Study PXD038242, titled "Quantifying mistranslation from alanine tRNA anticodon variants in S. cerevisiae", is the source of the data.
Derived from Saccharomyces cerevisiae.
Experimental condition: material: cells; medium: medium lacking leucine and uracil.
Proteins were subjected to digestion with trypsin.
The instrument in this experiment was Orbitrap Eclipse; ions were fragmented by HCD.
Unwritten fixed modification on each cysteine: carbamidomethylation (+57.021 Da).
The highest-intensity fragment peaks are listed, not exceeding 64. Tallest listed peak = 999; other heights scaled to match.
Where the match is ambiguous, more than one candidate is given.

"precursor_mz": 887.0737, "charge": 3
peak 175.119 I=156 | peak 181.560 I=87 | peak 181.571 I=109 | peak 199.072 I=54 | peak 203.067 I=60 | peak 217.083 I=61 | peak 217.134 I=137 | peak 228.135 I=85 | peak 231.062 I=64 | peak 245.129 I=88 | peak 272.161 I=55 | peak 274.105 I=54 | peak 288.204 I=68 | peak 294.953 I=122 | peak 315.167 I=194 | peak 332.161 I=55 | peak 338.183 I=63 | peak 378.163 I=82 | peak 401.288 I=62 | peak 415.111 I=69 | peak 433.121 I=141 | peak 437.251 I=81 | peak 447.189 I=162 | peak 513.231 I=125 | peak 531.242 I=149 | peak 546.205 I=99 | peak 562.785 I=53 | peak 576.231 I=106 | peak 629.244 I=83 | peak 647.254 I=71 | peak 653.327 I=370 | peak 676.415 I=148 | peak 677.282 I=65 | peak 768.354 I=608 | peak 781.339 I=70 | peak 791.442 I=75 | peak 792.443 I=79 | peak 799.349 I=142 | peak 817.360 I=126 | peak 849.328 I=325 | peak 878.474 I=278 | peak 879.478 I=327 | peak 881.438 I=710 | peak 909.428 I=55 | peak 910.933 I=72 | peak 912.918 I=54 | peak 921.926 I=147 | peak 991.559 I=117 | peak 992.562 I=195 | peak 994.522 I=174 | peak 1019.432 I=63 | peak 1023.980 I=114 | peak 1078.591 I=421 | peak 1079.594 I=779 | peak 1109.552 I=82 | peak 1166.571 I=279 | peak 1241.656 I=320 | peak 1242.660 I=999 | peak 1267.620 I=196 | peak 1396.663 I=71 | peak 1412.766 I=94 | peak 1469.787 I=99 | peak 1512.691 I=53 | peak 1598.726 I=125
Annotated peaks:
ion	m/z
y1 +R	175.119
y2 +Y	338.183
y3 +V	437.251
y5 +SE	653.327
y6 +D	768.354
y7 +I	881.438
y8 +I	994.522
y9 +D	1109.552
y10 +G	1166.571
y11 +T	1267.620
y12 +E	1396.663
y14 +SD	1598.726
y16^2 +PF	921.926
b2 +DD	231.062
b4 +SD	433.121
b5 +L	546.205
b6 +T	647.254
b7 +K(+42.01)	817.360
b9^2 +PF	531.242
y16-H2O^2	912.918
b4-H2O	415.111
b6-H2O	629.244
b7-H2O	799.349
a2	203.067
int TGD	274.105
int PFS	332.161
int PFSD	447.189
int PFSDE	576.231
int PFSDET	677.282
Peptide call: DDSDLTK(+42.01)PFSDETGDIIDSEVYR (confident)
PTMs: acetylation on K7 | Calculated monoisotopic mass: 2658.1821 Da | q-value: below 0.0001 | Species: Saccharomyces cerevisiae | Observed mass: 2658.199 Da | Order not shown by the fragments: S3-D4, P8-F9, S10-D11, S19-E20